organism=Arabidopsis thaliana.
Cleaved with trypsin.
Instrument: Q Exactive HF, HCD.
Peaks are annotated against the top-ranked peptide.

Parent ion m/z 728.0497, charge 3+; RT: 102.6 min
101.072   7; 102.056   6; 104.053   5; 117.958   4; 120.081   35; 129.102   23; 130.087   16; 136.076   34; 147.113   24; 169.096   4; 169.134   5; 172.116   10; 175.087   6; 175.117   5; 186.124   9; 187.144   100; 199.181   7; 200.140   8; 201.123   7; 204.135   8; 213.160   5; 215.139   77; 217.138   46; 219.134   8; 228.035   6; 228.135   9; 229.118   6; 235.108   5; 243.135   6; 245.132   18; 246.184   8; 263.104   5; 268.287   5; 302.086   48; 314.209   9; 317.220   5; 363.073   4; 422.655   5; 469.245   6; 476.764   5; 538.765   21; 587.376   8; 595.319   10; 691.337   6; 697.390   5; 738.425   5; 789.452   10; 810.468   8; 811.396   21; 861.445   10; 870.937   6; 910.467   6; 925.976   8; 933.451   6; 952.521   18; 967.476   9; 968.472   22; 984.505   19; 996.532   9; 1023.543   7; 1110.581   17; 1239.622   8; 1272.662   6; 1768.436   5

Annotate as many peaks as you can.
y1 +K at 147.113, y2 +V at 246.184, y5 +ELV at 587.376, y6 +W[Oxidation] at 789.452, y7 +Y at 952.521, y7++ at 476.764, y8 +A at 1023.543, y9 +S at 1110.581, y10 +E at 1239.622, y17++ at 984.505, b2 +TL at 215.139, b3 +V at 314.209, y1-H2O at 129.102, y1-NH3 at 130.087, y15-H2O++ at 861.445, y16-H2O++ at 925.976, b7-H2O at 697.390, a2 at 187.144, int. GK at 186.124, int. VE-CO at 201.123, int. LV at 213.160, int. VE at 229.118, int. AY at 235.108, int. IE at 243.135, immonium E at 102.056, immonium Y at 136.076

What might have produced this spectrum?
TLVESGKDIESAYW[Oxidation]ELVVK 90%